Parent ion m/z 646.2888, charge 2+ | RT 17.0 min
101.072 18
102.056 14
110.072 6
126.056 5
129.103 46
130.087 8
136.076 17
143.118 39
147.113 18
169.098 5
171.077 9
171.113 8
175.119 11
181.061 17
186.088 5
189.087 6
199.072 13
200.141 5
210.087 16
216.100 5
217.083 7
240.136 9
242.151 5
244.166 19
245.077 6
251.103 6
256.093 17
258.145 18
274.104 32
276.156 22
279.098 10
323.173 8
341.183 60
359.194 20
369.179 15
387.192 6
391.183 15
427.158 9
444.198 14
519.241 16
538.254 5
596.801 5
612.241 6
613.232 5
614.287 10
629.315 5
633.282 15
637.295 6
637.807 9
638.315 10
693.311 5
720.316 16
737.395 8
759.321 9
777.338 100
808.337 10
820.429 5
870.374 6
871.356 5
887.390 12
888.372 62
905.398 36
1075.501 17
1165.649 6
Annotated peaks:
imm(Q)	101.072
a1	102.056
y1-H2O	129.103
y1-NH3	130.087
internal GI-CO	143.118
y1	147.113
internal GI	171.113
internal QG	186.088
a2	189.087
b2-H2O	199.072
b2	217.083
internal IQ	242.151
internal DE	245.077
b3-H2O	256.093
y2-H2O	258.145
b3	274.104
y2	276.156
a4	359.194
b4-H2O	369.179
b4	387.192
y3	391.183
y9-H2O++	444.198
y5	519.241
y11++	538.254
y6	633.282
y7	720.316
y8-H2O	759.321
y8	777.338
y9-H2O	887.390
y9-NH3	888.372
y9	905.398
y11	1075.501
Ranking:
  ESGIQGSNGADEK (99%)
Formula: C50H82N16O24
Monoisotopic mass: 1290.5688 Da
Source protein: Zinc transporter ZIP12 (Slc39a12, Q5FWH7)
Protein positions: 190-202
Protein's organism: Mus musculus
Neutral mass: 1290.563 Da

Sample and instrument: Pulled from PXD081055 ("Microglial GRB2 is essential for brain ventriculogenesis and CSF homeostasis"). Source species: Mus musculus. Whole brain lysed in RIPA, reduced, alkylated, chloroform/methanol precipitated, LysC/trypsin digested, C18 desalted; nanoLC (nanoACQUITY C18, 180 min gradient) on Q Exactive Plus, data-dependent top-20 HCD, label-free quantification. Recorded for this sample: material: whole brain; genotype: wild type (Grb2 fl/fl control). Proteolysis was carried out with trypsin. Fragmentation: HCD; instrument: Q Exactive Plus.